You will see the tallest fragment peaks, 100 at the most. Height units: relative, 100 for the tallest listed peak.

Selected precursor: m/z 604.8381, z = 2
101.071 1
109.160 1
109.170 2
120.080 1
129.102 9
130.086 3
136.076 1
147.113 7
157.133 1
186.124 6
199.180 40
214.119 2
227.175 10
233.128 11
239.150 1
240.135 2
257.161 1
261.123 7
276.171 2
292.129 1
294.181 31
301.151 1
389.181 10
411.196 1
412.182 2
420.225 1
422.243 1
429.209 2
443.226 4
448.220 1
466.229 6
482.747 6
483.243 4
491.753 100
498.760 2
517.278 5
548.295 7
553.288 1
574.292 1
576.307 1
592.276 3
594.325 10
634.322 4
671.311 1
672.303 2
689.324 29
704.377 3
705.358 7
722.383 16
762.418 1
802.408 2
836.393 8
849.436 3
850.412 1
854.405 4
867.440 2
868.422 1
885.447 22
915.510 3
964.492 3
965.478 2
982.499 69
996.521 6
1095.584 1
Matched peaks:
Imm-Q 101.071
Imm-F 120.080
y1-H2O 129.102
y1-NH3 130.086
Imm-Y 136.076
y1 147.113
int KG 186.124
a2 199.180
b2 227.175
int PY-CO 233.128
int QK 257.161
int PY 261.123
y2-H2O 276.171
int YQ 292.129
y2 294.181
int KGD 301.151
int PYQ 389.181
int YQK 420.225
int QKGD 429.209
y7²⁺ 443.226
y4-H2O 448.220
y4 466.229
y8-H2O²⁺ 482.747
y8-NH3²⁺ 483.243
y8²⁺ 491.753
int PYQK 517.278
y9²⁺ 548.295
y5 594.325
int PYQKGD 689.324
y6-H2O 704.377
y6-NH3 705.358
y6 722.383
y7-H2O 867.440
y7-NH3 868.422
y7 885.447
y8-H2O 964.492
y8-NH3 965.478
y8 982.499
y9 1095.584
What it could be:
1. LLPYQKGDFK: very strong, 99%
Formula: C58H89N13O15 | Calculated monoisotopic mass: 1207.6601 Da | Explained intensity: 89% | Bond coverage: 8 of 9 | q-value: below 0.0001 | Species: Akkermansia muciniphila

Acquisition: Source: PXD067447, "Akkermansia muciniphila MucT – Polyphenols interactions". The sample derives from Akkermansia muciniphila ATCC BAA-835. Sample conditions: strain: MucT (ATCC BAA-835); material: cells; medium: basal medium; treatment: vehicle control; time: 21 h. Proteins were cut into peptides with trypsin. Instrument: Orbitrap Exploris 480 (fragmentation by HCD).